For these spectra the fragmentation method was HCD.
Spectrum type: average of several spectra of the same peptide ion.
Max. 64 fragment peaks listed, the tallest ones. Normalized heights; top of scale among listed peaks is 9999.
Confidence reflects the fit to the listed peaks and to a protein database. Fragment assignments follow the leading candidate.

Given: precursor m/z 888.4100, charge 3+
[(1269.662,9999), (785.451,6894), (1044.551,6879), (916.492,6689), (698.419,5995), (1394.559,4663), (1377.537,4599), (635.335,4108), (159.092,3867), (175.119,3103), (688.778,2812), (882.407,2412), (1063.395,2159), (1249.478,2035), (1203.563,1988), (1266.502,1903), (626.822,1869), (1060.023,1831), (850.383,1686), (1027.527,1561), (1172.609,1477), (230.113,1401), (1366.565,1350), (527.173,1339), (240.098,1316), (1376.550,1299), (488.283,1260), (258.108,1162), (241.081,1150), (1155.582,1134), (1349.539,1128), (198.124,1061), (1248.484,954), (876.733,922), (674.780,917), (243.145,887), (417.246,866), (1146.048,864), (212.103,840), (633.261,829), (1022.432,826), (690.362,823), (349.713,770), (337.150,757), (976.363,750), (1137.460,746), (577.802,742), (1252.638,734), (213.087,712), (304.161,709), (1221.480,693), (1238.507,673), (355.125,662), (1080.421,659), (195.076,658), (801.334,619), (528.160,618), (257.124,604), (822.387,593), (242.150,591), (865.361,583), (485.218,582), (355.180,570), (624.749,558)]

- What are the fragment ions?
  175.119: y1, 304.161: y2, 417.246: y3, 488.283: y4, 698.419: y6, 349.713: y6(2+), 785.451: y7, 916.492: y8, 1044.551: y9, 1172.609: y10, 1269.662: y11, 635.335: y11(2+), 1060.023: y17(2+), 1146.048: y19(2+), 1203.563: y20(2+), 258.108: b2, 1080.421: b9, 1266.502: b10, 1394.559: b11, 1027.527: y9-NH3, 1155.582: y10-NH3, 577.802: y10-H2O(2+), 1252.638: y11-NH3, 626.822: y11-NH3(2+), 690.362: y12-H2O(2+), 240.098: b2-H2O, 241.081: b2-NH3, 355.125: b3-H2O, 527.173: b5-H2O, 528.160: b5-NH3, 976.363: b8-NH3, 1063.395: b9-NH3, 1248.484: b10-H2O, 1249.478: b10-NH3, 624.749: b10-H2O(2+), 1376.550: b11-H2O, 1377.537: b11-NH3, 688.778: b11-H2O(2+), 801.334: b13-H2O(2+), 865.361: b14-H2O(2+), 230.113: a2, 1238.507: a10, 1366.565: a11, 882.407: precursor-H2O(3+), 257.124: int QQ, 485.218: int PQQM, 159.092: imm(W)

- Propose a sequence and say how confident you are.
  QEDGDYRESWQPQQMSPLALER, probability 0.99

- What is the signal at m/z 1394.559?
  What appears at m/z 1394.559 is b11, namely the first 11 residues (QEDGDYRESWQ), charge 1+.

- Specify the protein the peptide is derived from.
  Formate-dependent phosphoribosylglycinamide formyltransferase (purT, P33221), residues 225 to 246.

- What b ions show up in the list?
  b2, b9, b10 and b11.

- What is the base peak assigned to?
  m/z 1269.662 is identified as y11, representing the last 11 residues (PQQMSPLALER), charge 1+.